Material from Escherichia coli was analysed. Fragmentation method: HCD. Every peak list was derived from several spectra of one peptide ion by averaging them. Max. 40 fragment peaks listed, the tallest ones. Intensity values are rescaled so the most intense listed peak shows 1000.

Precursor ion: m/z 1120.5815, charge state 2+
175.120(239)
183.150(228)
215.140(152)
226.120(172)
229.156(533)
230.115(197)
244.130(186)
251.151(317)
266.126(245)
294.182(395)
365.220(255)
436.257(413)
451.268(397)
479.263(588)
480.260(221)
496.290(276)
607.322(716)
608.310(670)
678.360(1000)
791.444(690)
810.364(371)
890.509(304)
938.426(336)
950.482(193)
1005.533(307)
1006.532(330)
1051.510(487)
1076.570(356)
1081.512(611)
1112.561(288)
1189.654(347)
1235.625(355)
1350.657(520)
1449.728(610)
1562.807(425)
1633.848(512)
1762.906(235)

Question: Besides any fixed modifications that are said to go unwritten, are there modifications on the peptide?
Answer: Modifications to report: none.

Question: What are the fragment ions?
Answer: y2+ +FK 294.182 | y3+ +A 365.220 | y4+ +A 436.257 | y6+ +GD 608.310 | y8+ +SD 810.364 | y9+ +Q 938.426 | y10+ +I 1051.510 | y12+ +AI 1235.625 | y13+ +D 1350.657 | y14+ +V 1449.728 | y15+ +I 1562.807 | y16+ +A 1633.848 | y19++ +LHQ 1006.532 | b4+ 479.263 | b5+ +Q 607.322 | b6+ +A 678.360 | b7+ +I 791.444 | b8+ +V 890.509 | b9+ +D 1005.533 | b10+ +A 1076.570 | b11+ +I 1189.654 | a4+ 451.268 | internal-LH 251.151 | internal-HQ 266.126 | b4+ 13C 480.260

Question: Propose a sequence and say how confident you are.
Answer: LDLHQAIVDAIIQSDGDAAFK - 0.99